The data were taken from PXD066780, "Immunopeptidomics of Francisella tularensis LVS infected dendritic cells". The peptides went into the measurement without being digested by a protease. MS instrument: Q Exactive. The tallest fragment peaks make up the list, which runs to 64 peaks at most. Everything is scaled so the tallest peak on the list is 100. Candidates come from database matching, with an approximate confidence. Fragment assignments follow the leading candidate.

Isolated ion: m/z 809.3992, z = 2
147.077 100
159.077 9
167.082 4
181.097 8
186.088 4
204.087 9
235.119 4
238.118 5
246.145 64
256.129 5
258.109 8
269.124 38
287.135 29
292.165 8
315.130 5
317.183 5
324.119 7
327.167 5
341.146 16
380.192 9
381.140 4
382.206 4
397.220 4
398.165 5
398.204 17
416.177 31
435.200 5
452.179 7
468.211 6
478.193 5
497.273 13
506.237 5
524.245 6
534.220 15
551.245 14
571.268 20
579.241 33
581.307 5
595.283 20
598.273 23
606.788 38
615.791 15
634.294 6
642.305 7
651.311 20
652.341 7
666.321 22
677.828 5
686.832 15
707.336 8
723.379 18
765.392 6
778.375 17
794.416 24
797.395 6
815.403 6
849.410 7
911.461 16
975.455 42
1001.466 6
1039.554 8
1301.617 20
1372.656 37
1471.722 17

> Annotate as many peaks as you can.
| m/z | ion |
|---|---|
| 147.08 | y1 |
| 246.15 | y2 |
| 317.18 | y3 |
| 911.46 | y10 |
| 1039.55 | y11 |
| 159.08 | b2 |
| 287.14 | b3 |
| 416.18 | b4 |
| 579.24 | b5 |
| 707.34 | b6 |
| 975.46 | b9 |
| 615.79 | b12++ |
| 1301.62 | b13 |
| 651.31 | b13++ |
| 1372.66 | b14 |
| 686.83 | b14++ |
| 1471.72 | b15 |
| 269.12 | b3-H2O |
| 398.17 | b4-H2O |
| 571.27 | b11-H2O++ |
| 606.79 | b12-H2O++ |
| 642.31 | b13-H2O++ |
| 677.83 | b14-H2O++ |
| 551.25 | a5 |
| 186.09 | int. GQ |
| 238.12 | int. PSA-H2O |
| 256.13 | int. PSA |
| 258.11 | int. QE |
| 292.17 | int. YK |
| 315.13 | int. GQE |
| 327.17 | int. PSAA |
| 397.22 | int. KPGN |
| 398.20 | int. PSAAA |
| 478.19 | int. GQEY |
| 497.27 | int. PSAAAV |
| 524.25 | int. PGNPSA |

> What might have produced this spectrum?
#1 TGQEYKPGNPSAAAVQ [very strong, 99%]

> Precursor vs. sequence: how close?
Since the calculated m/z is 809.3970, the error works out to +2.7 ppm.